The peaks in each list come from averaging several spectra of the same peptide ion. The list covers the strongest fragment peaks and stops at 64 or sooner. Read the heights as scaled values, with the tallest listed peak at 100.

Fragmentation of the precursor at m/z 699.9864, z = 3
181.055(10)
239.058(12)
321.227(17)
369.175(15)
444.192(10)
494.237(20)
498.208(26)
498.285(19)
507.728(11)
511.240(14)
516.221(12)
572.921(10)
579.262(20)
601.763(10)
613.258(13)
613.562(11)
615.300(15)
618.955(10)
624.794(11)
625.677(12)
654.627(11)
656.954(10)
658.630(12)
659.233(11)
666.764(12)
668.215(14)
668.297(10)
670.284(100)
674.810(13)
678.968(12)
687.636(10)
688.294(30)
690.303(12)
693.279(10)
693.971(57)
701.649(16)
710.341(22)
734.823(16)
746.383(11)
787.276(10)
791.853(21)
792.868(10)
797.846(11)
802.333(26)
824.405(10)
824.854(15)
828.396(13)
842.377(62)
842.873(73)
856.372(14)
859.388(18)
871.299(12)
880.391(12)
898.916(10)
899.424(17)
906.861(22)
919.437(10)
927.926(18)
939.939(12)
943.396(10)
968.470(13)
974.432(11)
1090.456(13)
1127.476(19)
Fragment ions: 444.19 y3; 498.21 b5-H2O; 516.22 b5; 656.95 y16+++; 670.28 y5; 693.97 precursor-H2O+++; 734.82 y11++; 791.85 y12++; 842.38 y13++; 842.87 y13++ iso1; 856.37 y6; 880.39 b8; 898.92 y14++; 899.42 y14++ iso1; 943.40 y7; 1090.46 y8
Peptide: EN(+0.98)GLTNIHQFSWPEHC(+57.02)K
Assignment confidence: secure, 98%
PTMs: deamidation on N2 and carbamidomethylation on C16; Calculated monoisotopic mass: 2096.9374 Da; Share of listed intensity explained: 41%; Backbone bonds with an ion: 11 of 16; Order not shown by the fragments: N2-G3, I7-H8, P13-E14, H15-K17

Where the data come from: Source organism: Zea mays. Fragmented using CID.